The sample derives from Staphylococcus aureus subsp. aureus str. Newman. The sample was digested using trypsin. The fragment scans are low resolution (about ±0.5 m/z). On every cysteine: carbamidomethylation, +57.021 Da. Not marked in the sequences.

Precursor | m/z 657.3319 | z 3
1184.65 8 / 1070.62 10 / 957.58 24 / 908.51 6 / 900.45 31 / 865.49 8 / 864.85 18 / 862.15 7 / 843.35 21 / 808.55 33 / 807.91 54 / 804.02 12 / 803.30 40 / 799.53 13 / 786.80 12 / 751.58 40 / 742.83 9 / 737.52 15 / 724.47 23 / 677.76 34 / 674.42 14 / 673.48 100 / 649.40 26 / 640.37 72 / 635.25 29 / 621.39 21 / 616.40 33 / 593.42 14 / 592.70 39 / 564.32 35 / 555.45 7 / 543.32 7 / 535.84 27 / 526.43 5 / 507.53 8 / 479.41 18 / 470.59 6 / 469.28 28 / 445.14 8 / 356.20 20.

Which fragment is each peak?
{"356.20": "y3 +NGR(+10.01)", "469.28": "y4 +L", "616.40": "y5 +F", "673.48": "y6 +G", "843.35": "y8 +GI", "900.45": "y9 +G", "507.53": "y10++ +I", "543.32": "b4", "957.58": "b8", "479.41": "b8++", "1070.62": "b9 +I", "535.84": "b9++", "564.32": "b10++ +G", "1184.65": "b11 +G", "592.70": "b11++", "649.40": "b12++ +I", "677.76": "b13++ +G", "751.58": "b14++ +F", "807.91": "b15++ +L", "864.85": "b16++ +N", "526.43": "b4-NH3", "555.45": "b10-H2O++", "640.37": "b5-H2O or b12-H2O++", "742.83": "b14-NH3++ or b14-H2O++", "674.42": "y6 isotope"}

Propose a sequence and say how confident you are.
1. NFR(+10.01)DDPAMIGGIGFLNGR(+10.01), probability 99%

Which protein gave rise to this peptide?
Acetyl-coenzyme A carboxylase carboxyl transferase subunit alpha (accA, A6QHN4), residues 87 to 104.

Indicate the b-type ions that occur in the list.
b4, b8, b9, b10, b11, b12, b13, b14, b15 and b16.

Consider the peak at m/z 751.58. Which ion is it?
The annotation at m/z 751.58 is b14++, which stands for the first 14 residues (NFRDDPAMIGGIGF), charge 2+.